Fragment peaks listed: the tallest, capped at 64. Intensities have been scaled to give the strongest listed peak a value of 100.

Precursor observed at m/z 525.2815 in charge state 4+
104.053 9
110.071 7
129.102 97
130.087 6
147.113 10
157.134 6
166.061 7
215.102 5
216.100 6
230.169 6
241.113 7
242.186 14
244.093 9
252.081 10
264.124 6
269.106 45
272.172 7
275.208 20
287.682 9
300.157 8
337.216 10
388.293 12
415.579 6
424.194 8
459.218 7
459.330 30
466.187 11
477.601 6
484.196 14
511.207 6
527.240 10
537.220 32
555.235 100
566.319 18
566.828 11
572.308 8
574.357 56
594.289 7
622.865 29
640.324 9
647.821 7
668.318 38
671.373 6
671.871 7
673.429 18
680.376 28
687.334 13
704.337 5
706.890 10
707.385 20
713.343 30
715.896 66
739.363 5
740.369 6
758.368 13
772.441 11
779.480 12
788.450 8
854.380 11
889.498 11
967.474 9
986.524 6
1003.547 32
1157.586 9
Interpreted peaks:
y1+	147.113
y2+	275.208
y3+	388.293
y4+	459.330
y4++	230.169
y5+	574.357
y5++	287.682
y6+	673.429
y6++	337.216
y7+	788.450
y8+	889.498
y9+	1003.547
y10++	566.319
y11++	622.865
y11+++	415.579
y12++	680.376
y13++	715.896
y13+++	477.601
y14++	772.441
b2+	269.106
b5+	484.196
b6+	555.235
b7+	668.318
b8+	739.363
b9+	854.380
b10+	967.474
b14++	713.343
y1-H2O+	129.102
y1-NH3+	130.087
y9-NH3+	986.524
y12-H2O++	671.373
y12-NH3++	671.871
y13-H2O++	706.890
y13-NH3++	707.385
b5-H2O+	466.187
b6-H2O+	537.220
b14-H2O++	704.337
a2+	241.113
a6+	527.240
a7+	640.324
DV internal	215.102
NT internal	216.100
LK internal	242.186
LAD internal	300.157
KNTD internal	459.218
M immonium	104.053
H immonium	110.071
Putative peptide: MHGGTALADLKNTDVDALKK
Confidence: 0.99
PTMs: none; Mass error: +3.8 ppm; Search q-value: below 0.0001; Protein match: Formate--tetrahydrofolate ligase (fhs, B2UN63); Protein's organism: Akkermansia muciniphila; Measured neutral mass: 2097.097 Da; Residues the ladder does not order: M1-H2, G3-T5

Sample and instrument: The sample was sourced from Akkermansia muciniphila ATCC BAA-835. Sample conditions: strain: MucT (ATCC BAA-835); material: cells; medium: basal medium; treatment: vehicle control; time: 21 h. The digesting enzyme was trypsin. Fragment spectra were generated by HCD and measured on Orbitrap Exploris 480.